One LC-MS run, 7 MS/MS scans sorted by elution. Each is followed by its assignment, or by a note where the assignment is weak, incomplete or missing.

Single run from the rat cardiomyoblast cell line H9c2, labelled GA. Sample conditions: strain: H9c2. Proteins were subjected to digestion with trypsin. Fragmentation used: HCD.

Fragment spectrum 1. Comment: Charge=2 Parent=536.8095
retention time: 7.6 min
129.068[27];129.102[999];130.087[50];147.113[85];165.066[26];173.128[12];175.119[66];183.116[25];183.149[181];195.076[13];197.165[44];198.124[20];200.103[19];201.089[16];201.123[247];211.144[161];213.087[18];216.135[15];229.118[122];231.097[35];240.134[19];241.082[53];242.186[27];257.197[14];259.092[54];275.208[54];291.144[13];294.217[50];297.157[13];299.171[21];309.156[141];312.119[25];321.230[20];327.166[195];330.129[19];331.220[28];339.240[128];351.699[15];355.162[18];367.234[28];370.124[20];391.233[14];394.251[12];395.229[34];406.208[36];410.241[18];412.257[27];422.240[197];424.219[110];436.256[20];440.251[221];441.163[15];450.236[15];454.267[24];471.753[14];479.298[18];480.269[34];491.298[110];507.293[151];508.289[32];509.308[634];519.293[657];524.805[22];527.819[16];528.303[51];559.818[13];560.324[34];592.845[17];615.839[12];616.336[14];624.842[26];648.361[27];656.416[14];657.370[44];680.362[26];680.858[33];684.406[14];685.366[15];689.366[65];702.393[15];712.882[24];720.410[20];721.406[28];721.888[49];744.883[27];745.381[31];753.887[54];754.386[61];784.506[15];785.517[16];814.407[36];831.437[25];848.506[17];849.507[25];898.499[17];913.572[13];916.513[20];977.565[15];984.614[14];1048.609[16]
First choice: LKEEIERR
Match confidence: 60%
Observed mass: 1071.604 Da
Annotated peaks:
175.119 → y(1)
814.407 → y(6)-NH3
480.269 → y(7)²⁺
331.220 → y(2)
242.186 → b(2)
831.437 → y(6)
898.499 → b(7)
702.393 → y(5)
351.699 → y(5)²⁺
685.366 → y(5)-NH3
471.753 → y(7)-NH3²⁺

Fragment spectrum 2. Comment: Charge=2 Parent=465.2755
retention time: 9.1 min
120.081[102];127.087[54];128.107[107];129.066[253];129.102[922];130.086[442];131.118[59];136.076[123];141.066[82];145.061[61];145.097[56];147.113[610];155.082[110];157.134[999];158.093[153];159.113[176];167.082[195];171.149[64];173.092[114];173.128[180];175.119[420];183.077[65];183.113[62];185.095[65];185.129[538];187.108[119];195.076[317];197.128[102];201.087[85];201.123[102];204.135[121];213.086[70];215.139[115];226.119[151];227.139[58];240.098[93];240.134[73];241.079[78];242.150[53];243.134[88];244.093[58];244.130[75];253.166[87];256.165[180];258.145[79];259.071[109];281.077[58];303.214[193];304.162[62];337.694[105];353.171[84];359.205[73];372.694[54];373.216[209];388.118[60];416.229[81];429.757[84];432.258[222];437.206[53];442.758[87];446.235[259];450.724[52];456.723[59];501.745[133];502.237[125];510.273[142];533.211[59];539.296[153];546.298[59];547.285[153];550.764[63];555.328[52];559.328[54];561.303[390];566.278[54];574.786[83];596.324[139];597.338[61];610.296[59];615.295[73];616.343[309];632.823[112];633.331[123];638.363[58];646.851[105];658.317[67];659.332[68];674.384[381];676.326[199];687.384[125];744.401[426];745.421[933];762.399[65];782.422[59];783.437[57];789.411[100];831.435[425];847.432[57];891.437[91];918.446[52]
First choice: AAILEEKR
Match confidence: 90%
Calculated monoisotopic mass: 928.5342 Da | Mass error: +2.4 ppm | Share of listed intensity explained: 14% | Observed mass: 928.536 Da
Annotated peaks:
175.119 → y(1)
561.303 → y(4)
674.384 → y(5)
432.258 → y(3)
303.214 → y(2)
256.165 → b(3)
158.093 → y(1)-NH3
337.694 → y(5)²⁺
429.757 → y(7)²⁺

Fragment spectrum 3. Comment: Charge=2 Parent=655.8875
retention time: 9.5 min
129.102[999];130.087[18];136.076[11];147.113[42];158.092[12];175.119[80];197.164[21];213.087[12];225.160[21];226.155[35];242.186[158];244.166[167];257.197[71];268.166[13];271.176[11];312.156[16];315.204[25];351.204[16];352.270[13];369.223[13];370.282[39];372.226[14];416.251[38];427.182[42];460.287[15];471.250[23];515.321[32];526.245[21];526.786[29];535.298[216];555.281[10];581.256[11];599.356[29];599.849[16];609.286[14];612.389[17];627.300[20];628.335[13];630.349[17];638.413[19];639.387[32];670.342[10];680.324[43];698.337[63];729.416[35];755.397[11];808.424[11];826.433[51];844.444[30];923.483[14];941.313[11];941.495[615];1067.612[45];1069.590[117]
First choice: LKKPDVDVTAPK
Match confidence: 99%
Calculated monoisotopic mass: 1309.7606 Da | Mass error: -0.1 ppm | Share of listed intensity explained: 85% | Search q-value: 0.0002 | Observed mass: 1309.760 Da
Annotated peaks:
129.102 → y(1)-H2O
941.495 → y(9)
535.298 → y(10)²⁺
244.166 → y(2)
242.186 → b(2)
1069.590 → y(10)
257.197 → int(KK)
826.433 → y(8)-H2O
1067.612 → b(10)
147.113 → y(1)
427.182 → int(PDVD)
370.282 → b(3)
416.251 → y(4)
729.416 → y(7)
226.155 → y(2)-H2O
515.321 → y(5)
844.444 → y(8)
526.786 → y(10)-NH3²⁺
315.204 → y(3)
471.250 → y(9)²⁺
225.160 → b(2)-NH3
627.300 → int(PDVDVT)
130.087 → y(1)-NH3
630.349 → y(6)
312.156 → int(PDV)
923.483 → y(9)-H2O
352.270 → b(3)-H2O
213.087 → int(PD)

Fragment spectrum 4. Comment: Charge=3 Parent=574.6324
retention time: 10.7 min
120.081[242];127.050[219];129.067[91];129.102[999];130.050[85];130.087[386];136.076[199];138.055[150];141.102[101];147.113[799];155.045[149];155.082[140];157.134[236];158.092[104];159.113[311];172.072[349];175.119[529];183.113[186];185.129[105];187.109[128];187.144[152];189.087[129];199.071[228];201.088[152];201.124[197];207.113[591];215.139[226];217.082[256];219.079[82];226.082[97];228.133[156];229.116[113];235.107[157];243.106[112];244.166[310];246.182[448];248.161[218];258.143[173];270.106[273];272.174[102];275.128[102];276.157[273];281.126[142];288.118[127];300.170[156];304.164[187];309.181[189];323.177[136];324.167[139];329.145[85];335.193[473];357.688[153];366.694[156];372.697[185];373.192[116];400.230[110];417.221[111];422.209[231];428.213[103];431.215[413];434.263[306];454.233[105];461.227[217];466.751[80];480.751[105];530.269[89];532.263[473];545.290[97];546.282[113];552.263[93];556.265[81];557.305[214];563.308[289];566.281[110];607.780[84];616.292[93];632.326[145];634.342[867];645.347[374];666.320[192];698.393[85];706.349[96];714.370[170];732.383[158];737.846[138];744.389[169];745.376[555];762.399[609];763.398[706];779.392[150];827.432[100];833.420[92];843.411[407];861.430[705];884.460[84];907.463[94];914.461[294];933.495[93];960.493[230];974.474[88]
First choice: SVHHALSEVQAEVSTK
Match confidence: 99%
Calculated monoisotopic mass: 1720.8744 Da | Mass error: +0.6 ppm | Share of listed intensity explained: 57% | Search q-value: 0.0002 | Observed mass: 1720.875 Da
Annotated peaks:
129.102 → y(1)-H2O
634.342 → y(6)
147.113 → y(1)
861.430 → b(8)
762.399 → y(7)
745.376 → y(7)-NH3
335.193 → y(3)
532.263 → b(5)
431.215 → b(8)²⁺
843.411 → b(8)-H2O
130.087 → y(1)-NH3
645.347 → b(6)
159.113 → a(2)
434.263 → y(4)
563.308 → y(5)
217.082 → int(SE)
157.134 → int(AL-CO)
422.209 → b(8)-H2O²⁺
960.493 → b(9)
199.071 → int(SE-H2O)
248.161 → y(2)
461.227 → b(4)
201.124 → int(LS)
183.113 → int(LS-H2O)
372.697 → y(7)-H2O²⁺
714.370 → b(7)-H2O
744.389 → y(7)-H2O
732.383 → b(7)
366.694 → b(7)²⁺
228.133 → int(VQ)
357.688 → b(7)-H2O²⁺
201.088 → int(AE)
779.392 → b(15)-H2O²⁺
324.167 → b(3)
323.177 → b(6)²⁺
189.087 → int(ST)
187.109 → b(2)
373.192 → y(7)-NH3²⁺
229.116 → int(EV)
546.282 → y(5)-NH3
480.751 → b(9)²⁺
185.129 → int(AL)
428.213 → int(EVQA)
545.290 → y(5)-H2O
530.269 → y(10)-H2O²⁺
329.145 → int(QAE)

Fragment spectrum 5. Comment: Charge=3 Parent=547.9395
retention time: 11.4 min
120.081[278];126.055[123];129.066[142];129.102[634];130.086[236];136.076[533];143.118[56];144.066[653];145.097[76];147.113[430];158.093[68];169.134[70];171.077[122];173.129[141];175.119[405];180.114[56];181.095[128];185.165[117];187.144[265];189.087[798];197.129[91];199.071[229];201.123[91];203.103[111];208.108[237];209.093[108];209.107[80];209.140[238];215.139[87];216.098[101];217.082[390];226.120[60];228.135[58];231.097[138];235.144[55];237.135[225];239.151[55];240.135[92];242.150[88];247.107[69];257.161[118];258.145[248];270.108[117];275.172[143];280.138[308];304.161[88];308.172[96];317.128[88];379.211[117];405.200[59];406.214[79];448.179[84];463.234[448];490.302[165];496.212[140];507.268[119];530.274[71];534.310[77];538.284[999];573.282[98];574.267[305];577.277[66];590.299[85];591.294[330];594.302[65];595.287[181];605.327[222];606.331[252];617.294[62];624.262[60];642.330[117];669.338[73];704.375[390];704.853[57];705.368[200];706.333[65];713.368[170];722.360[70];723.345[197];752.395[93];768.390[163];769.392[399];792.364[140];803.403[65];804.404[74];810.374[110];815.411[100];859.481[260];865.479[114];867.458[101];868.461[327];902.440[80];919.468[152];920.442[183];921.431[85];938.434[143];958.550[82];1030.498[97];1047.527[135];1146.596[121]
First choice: DTAAHVQSQLQGMQK
Match confidence: 99%
Calculated monoisotopic mass: 1640.7941 Da | Mass error: +1.6 ppm | Share of listed intensity explained: 43% | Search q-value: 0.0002 | Observed mass: 1640.797 Da
Annotated peaks:
189.087 → a(2)
129.102 → y(1)-H2O
463.234 → y(4)
147.113 → y(1)
217.082 → b(2)
704.375 → y(6)
591.294 → y(5)
280.138 → int(AAH)
574.267 → y(5)-NH3
258.145 → y(2)-NH3
130.086 → y(1)-NH3
199.071 → b(2)-H2O
723.345 → b(7)
595.287 → b(6)
713.368 → y(13)²⁺
919.468 → y(8)
938.434 → b(9)
275.172 → y(2)
496.212 → b(5)
792.364 → b(8)-H2O
1047.527 → y(9)
1146.596 → y(10)
257.161 → y(2)-H2O
642.330 → y(11)²⁺
270.108 → b(3)-H2O
379.211 → int(AAHV)
810.374 → b(8)
815.411 → y(7)-NH3
1030.498 → y(9)-NH3
308.172 → int(AHV)
317.128 → int(QGM)
902.440 → y(8)-NH3
406.214 → y(3)
669.338 → y(12)-NH3²⁺
577.277 → b(6)-H2O
704.853 → y(13)-NH3²⁺

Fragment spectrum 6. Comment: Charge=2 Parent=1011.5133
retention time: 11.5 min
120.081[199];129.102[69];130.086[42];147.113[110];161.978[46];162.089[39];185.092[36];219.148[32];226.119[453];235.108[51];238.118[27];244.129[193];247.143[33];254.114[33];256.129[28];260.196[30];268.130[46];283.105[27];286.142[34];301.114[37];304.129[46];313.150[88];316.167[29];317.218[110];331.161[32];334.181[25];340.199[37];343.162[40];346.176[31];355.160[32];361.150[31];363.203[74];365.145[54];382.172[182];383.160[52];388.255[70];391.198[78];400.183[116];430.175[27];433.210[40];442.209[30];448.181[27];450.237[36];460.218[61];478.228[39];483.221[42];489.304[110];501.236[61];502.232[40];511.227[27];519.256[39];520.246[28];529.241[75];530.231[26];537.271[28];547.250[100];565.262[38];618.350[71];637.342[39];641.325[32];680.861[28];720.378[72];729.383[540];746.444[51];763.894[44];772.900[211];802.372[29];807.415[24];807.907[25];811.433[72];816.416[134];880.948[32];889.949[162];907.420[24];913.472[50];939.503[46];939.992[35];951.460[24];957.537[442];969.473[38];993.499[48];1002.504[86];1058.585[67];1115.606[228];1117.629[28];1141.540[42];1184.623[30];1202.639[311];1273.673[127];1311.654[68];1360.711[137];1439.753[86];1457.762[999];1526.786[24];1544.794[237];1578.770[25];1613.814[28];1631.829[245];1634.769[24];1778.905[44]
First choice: GSVFSSPSASGTPNKETAGLK
Match confidence: 99%
Calculated monoisotopic mass: 2021.0065 Da | Mass error: +2.7 ppm | Share of listed intensity explained: 80% | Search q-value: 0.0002 | Observed mass: 2021.012 Da
Annotated peaks:
1457.762 → y(15)
729.383 → y(15)²⁺
226.119 → b(3)-H2O
957.537 → y(9)
1202.639 → y(12)
1631.829 → y(17)
1544.794 → y(16)
1115.606 → y(11)
772.900 → y(16)²⁺
120.081 → imm F
244.129 → b(3)
889.949 → y(18)²⁺
1360.711 → y(14)
816.416 → y(17)²⁺
1273.673 → y(13)
400.183 → int(PSASG)
489.304 → y(5)
147.113 → y(1)
317.218 → y(3)
547.250 → b(6)-H2O
313.150 → int(TPN)
1002.504 → p-H2O²⁺
1439.753 → y(15)-H2O
391.198 → b(4)
363.203 → a(4)
720.378 → y(15)-H2O²⁺
618.350 → y(6)
388.255 → y(4)
129.102 → y(1)-H2O
1058.585 → y(10)
460.218 → b(5)-H2O
235.108 → int(FS)
746.444 → y(7)
763.894 → y(16)-H2O²⁺
1778.905 → y(18)
130.086 → y(1)-NH3
343.162 → int(SPSA)
478.228 → b(5)
637.342 → y(13)²⁺
565.262 → b(6)
340.199 → int(PNK)
185.092 → int(SP)
450.237 → a(5)
247.143 → int(VF)
219.148 → int(VF-CO)
641.325 → int(PNKETA)
880.948 → y(18)-H2O²⁺
260.196 → y(2)
1184.623 → y(12)-H2O
802.372 → b(9)-H2O
680.861 → y(14)²⁺
1613.814 → y(17)-H2O
537.271 → a(6)
256.129 → int(PSA)
238.118 → int(PSA-H2O)
807.907 → y(17)-NH3²⁺
1526.786 → y(16)-H2O
1634.769 → b(17)
907.420 → b(10)
807.415 → y(17)-H2O²⁺

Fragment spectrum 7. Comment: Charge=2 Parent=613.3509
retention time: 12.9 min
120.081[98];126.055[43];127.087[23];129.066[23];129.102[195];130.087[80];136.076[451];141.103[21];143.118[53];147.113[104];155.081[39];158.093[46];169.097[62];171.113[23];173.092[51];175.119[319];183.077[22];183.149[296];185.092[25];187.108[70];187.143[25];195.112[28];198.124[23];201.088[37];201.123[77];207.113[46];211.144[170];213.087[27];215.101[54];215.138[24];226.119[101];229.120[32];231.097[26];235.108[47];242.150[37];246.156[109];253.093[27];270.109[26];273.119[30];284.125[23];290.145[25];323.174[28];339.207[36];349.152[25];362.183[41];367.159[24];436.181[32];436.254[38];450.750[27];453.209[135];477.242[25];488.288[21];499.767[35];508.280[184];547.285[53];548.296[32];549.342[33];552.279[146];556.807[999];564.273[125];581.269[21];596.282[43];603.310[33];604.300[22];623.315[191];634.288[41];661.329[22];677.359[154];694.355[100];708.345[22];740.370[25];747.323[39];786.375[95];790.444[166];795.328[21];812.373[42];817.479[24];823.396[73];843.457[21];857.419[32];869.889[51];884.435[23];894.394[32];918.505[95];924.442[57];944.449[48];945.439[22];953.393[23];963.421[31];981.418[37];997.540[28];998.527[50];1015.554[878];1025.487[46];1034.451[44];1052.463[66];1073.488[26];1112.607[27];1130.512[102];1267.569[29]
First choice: LPPQLLSTSNR
Match confidence: 99%
Calculated monoisotopic mass: 1224.6826 Da | Mass error: +3.8 ppm | Share of listed intensity explained: 50% | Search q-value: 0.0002 | Observed mass: 1224.687 Da
Annotated peaks:
556.807 → y(10)²⁺
1015.554 → y(9)
175.119 → y(1)
183.149 → a(2)
508.280 → y(9)²⁺
211.144 → b(2)
790.444 → y(7)
677.359 → y(6)
564.273 → y(5)
226.119 → int(PQ)
918.505 → y(8)
201.123 → int(LS)
998.527 → y(9)-NH3
158.093 → y(1)-NH3
436.254 → b(4)
242.150 → int(QL)
499.767 → y(9)-NH3²⁺
549.342 → b(5)
548.296 → y(10)-NH3²⁺
195.112 → int(PP)
997.540 → y(9)-H2O
323.174 → int(PPQ)
450.750 → y(8)-H2O²⁺
1112.607 → y(10)
477.242 → y(4)
198.124 → int(PQ-CO)
Further peaks fit a co-eluting peptide: VDLQDHGESAYAVYDR/3 at m/z 613.29, with b(2) 215.101, y(2) 290.145, y(3) 453.209, y(4) 552.279, y(5) 623.315, y(6) 786.375, y(7) 857.419, b(8) 894.394, y(8) 944.449, b(10) 1052.463, y(9) 1073.488, y(10) 1130.512, y(11) 1267.569